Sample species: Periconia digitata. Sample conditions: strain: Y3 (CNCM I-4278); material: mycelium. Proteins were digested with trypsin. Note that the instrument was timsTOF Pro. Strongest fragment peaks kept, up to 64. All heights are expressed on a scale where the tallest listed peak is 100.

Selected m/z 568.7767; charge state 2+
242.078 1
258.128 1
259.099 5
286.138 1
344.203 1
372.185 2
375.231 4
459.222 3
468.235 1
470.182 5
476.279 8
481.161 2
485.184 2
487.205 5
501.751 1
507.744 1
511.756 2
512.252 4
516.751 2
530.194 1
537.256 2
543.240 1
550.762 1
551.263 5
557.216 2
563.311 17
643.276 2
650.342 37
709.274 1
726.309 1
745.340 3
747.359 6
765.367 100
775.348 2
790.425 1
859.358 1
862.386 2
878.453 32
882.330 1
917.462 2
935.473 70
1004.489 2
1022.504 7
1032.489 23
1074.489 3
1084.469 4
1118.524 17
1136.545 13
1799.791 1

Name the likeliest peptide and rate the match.
NSGLDSSTISR (confident, 99%)

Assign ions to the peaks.
y7 at 765.367, y9 at 935.473, y6 at 650.342, y8 at 878.453, y5 at 563.311, precursor at 1136.545, y4 at 476.279, y10 at 1022.504, y7-H2O at 747.359, b5-NH3 at 470.182, b3 at 259.099, y3 at 375.231, y10++ at 511.756, b4 at 372.185, y9-H2O at 917.462, b6-NH3 at 557.216, y10-H2O at 1004.489, y9++ at 468.235, b3-NH3 at 242.078, internal GLD at 286.138

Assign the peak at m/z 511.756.
Peak at m/z 511.756, assigned y10++: the last 10 residues (SGLDSSTISR), charge 2+.

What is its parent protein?
RNA-binding protein VTS1 (PDIGIT_LOCUS12148, A0A9W4UN38), residues 202 to 212.

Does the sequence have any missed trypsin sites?
Missed cleavages: none.

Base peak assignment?
m/z 765.367 is identified as y7, representing the last 7 residues (DSSTISR), charge 1+.